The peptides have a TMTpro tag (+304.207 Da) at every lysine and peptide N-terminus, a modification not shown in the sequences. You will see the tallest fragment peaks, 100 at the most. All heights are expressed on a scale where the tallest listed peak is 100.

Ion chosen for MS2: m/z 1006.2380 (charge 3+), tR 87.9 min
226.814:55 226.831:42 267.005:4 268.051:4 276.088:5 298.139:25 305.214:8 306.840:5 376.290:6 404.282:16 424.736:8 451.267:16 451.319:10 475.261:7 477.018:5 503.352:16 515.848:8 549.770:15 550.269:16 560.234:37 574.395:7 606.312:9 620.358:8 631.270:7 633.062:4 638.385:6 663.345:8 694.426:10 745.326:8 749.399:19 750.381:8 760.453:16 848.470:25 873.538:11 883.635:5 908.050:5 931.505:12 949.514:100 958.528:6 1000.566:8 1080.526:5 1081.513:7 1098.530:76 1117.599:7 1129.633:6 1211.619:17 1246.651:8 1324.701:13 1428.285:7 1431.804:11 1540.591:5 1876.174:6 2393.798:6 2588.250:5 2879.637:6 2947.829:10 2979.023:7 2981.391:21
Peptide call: VVAADILDNGELDLEDFKK
Confidence in the match: high, 99%
Other possibilities: none
Chemical formula: C117[13C]21H225N25[15N]6O42; Calculated monoisotopic mass: 3015.6950 Da; Cleavages seen: 9 of 18; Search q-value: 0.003; Protein: Cysteine desulfurase (csdB, Q6MRA3); Species: Bdellovibrio bacteriovorus; Neutral mass: 3015.692 Da; Order not shown by the fragments: A4-D5, L7-D8, N9-D13, L14-D16, F17-K18
Ions assigned: 305.214 intact tag | 376.290 a1 | 404.282 b1 | 451.319 y1 | 503.352 b2 | 515.848 y3^2 | 574.395 b3 | 694.426 y6^2 | 760.453 b5 | 873.538 b6 | 958.528 y11^2 | 1000.566 precursor-NH3^3
Another precursor seems to contribute: SIDEVTPAEFDALLLPGGHSPDYLR, 3+, precursor 1006.19. Ions: 451.267 y3 | 620.358 b3 | 663.345 y5 | 749.399 b4 | 750.381 y6 | 848.470 b5 | 949.514 b6 | 1098.530 y10 | 1117.599 b8 | 1211.619 y11 | 1246.651 b9 | 1324.701 y12

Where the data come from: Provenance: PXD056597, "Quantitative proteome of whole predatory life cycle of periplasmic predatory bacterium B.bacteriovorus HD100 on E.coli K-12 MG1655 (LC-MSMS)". The sample was sourced from Bdellovibrio bacteriovorus HD100. Digested with trypsin. The experiment used Orbitrap Fusion Lumos as its mass spectrometer.